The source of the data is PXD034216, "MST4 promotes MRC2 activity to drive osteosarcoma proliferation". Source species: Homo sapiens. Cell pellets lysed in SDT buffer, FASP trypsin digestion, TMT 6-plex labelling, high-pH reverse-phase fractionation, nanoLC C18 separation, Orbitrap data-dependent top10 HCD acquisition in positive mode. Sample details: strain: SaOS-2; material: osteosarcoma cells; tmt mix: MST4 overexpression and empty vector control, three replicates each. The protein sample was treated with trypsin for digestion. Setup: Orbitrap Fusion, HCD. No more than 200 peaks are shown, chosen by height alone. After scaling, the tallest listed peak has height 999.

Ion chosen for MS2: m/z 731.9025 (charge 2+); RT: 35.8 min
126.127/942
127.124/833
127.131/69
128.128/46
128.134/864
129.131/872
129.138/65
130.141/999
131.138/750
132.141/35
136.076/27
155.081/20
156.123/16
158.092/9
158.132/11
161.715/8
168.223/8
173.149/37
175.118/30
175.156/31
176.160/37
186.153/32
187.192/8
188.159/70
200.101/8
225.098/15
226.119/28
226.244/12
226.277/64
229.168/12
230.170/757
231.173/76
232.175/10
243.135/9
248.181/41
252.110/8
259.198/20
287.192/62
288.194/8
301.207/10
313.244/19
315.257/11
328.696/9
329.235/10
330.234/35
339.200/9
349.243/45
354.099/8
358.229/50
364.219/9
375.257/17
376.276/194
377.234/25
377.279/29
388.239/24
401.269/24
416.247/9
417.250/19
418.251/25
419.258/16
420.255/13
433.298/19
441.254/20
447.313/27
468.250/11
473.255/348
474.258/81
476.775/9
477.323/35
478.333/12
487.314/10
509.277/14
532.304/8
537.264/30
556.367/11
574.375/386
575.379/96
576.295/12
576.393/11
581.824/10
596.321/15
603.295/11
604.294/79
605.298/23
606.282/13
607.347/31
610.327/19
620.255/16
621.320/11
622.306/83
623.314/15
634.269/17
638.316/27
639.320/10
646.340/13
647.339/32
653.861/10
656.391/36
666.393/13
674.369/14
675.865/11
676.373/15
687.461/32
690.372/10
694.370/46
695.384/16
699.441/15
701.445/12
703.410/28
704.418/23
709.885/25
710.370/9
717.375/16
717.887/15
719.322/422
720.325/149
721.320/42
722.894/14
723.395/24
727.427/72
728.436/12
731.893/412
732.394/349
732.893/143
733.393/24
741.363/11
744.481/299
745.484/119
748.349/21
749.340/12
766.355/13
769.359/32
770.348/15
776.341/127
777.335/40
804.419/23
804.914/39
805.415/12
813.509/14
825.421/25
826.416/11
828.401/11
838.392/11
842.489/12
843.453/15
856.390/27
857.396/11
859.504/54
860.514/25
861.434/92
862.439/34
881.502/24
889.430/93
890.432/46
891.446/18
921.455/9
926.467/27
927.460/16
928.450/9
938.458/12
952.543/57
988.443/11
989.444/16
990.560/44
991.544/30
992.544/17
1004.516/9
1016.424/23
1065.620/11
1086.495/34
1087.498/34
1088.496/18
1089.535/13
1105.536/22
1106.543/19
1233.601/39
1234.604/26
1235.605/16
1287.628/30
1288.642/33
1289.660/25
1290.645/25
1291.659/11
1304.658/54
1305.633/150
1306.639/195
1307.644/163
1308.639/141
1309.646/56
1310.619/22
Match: (+229.16)-GADMN(+0.98)GLPTK(+229.16)
Reliability: very high
Mods: a TMT 6/10/11-plex tag on the N-terminus, deamidation on N5 and a TMT 6/10/11-plex tag on K10; Elemental formula: C57[13C]8H109N13[15N]2O20S; Monoisotopic mass: 1461.7903 Da; Mass error: +0.1 ppm; Bonds covered: 9 of 9; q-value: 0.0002; Observed mass: 1461.790 Da
Labelled peaks: 126.127 tag reporter, 127.124 tag reporter, 127.131 tag reporter, 128.128 tag reporter, 128.134 tag reporter, 129.131 tag reporter, 129.138 tag reporter, 130.141 tag reporter, 131.138 tag reporter, 132.141 tag reporter 13C, 230.170 intact tag, 231.173 intact tag 13C, 232.175 intact tag 13C2, 259.198 a(1), 287.192 b(1), 288.194 b(1) 13C, 330.234 a(2), 358.229 b(2), 376.276 y(1), 377.279 y(1) 13C, 473.255 b(3), 474.258 b(3) 13C, 477.323 y(2), 556.367 y(3)-18, 574.375 y(3), 575.379 y(3) 13C, 604.294 b(4), 605.298 b(4) 13C, 687.461 y(4), 719.322 b(5), 720.325 b(5) 13C, 722.894 precursor-18^2, 723.395 precursor-17^2, 744.481 y(5), 745.484 y(5) 13C, 748.349 a(6), 776.341 b(6), 842.489 y(6)-17, 859.504 y(6), 860.514 y(6) 13C, 861.434 a(7), 862.439 a(7) 13C, 889.430 b(7), 890.432 b(7) 13C